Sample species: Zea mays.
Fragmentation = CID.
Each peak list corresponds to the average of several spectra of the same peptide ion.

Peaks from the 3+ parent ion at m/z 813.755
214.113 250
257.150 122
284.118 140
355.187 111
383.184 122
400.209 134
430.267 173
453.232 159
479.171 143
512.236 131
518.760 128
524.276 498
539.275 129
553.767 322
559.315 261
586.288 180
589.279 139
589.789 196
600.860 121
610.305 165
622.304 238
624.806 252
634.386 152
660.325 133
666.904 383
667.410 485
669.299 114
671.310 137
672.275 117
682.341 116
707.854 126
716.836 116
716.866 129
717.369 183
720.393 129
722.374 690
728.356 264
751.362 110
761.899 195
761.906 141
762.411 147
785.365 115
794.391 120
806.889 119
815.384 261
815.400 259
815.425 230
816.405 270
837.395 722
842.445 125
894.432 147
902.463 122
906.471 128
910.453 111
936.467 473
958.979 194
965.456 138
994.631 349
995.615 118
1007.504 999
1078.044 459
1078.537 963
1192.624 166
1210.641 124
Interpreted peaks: 430.267 y4 | 559.315 y5 | 722.374 y6 | 837.395 y7 | 936.467 y8 | 1007.504 y9 | 1078.537 y10 | 1078.044 y22++ | 214.113 b3 | 453.232 b6 | 524.276 b7 | 720.393 b9 | 906.471 b11 | 383.184 int PVAD | 479.171 int DYEA | 512.236 int PVADE
Peptide candidates:
1) AAAAPAAPVADEAAALAAVDYEALAR	confident
Molecular formula: C107H171N29O36
Calculated mass: 2438.2442 Da
Backbone bonds with an ion: 13 of 25
Residues whose order the peaks leave open: P5-A6, P8-V9, A10-D11, E12-L16, A23-R26